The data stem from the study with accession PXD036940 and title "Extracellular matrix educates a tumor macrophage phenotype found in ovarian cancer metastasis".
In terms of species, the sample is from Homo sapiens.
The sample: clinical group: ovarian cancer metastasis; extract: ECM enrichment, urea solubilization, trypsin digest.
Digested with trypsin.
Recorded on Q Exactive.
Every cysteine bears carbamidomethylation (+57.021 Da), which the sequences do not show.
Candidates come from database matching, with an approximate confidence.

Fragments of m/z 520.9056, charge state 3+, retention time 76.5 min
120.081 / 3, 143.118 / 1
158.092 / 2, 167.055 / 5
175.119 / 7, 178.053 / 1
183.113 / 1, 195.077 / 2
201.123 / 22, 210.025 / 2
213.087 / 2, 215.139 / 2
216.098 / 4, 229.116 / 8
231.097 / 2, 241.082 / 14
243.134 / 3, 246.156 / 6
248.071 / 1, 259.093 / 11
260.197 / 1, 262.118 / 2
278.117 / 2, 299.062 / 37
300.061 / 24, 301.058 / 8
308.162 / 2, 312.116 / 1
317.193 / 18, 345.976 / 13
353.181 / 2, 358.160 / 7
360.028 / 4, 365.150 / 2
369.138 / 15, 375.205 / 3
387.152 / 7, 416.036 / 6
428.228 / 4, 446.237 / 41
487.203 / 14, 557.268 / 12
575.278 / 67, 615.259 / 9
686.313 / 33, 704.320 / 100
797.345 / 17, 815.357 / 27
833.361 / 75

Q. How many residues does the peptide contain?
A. The peptide has 13 residues.

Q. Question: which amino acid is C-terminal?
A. It is arginine (R).

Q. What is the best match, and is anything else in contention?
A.
1) DLEEQLEEEEAAR	0.99

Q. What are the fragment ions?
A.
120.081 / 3 ?, 143.118 / 1 ?
158.092 / 2 y1-NH3, 167.055 / 5 ?
175.119 / 7 y1, 178.053 / 1 ?
183.113 / 1 ?, 195.077 / 2 ?
201.123 / 22 a2, 210.025 / 2 ?
213.087 / 2 ?, 215.139 / 2 internal-LE-CO
216.098 / 4 ?, 229.116 / 8 b2
231.097 / 2 internal-EE-CO, 241.082 / 14 internal-EE-H2O
243.134 / 3 internal-LE, 246.156 / 6 y2
248.071 / 1 ?, 259.093 / 11 internal-EE
260.197 / 1 ?, 262.118 / 2 ?
278.117 / 2 ?, 299.062 / 37 ?
300.061 / 24 ?, 301.058 / 8 ?
308.162 / 2 ?, 312.116 / 1 ?
317.193 / 18 y3, 345.976 / 13 ?
353.181 / 2 ?, 358.160 / 7 b3
360.028 / 4 ?, 365.150 / 2 ?
369.138 / 15 internal-EEQ-H2O, 375.205 / 3 ?
387.152 / 7 internal-EEQ, 416.036 / 6 ?
428.228 / 4 y4-H2O, 446.237 / 41 y4
487.203 / 14 b4, 557.268 / 12 y5-H2O
575.278 / 67 y5, 615.259 / 9 b5
686.313 / 33 y6-H2O, 704.320 / 100 y6
797.345 / 17 ?, 815.357 / 27 y7-H2O
833.361 / 75 y7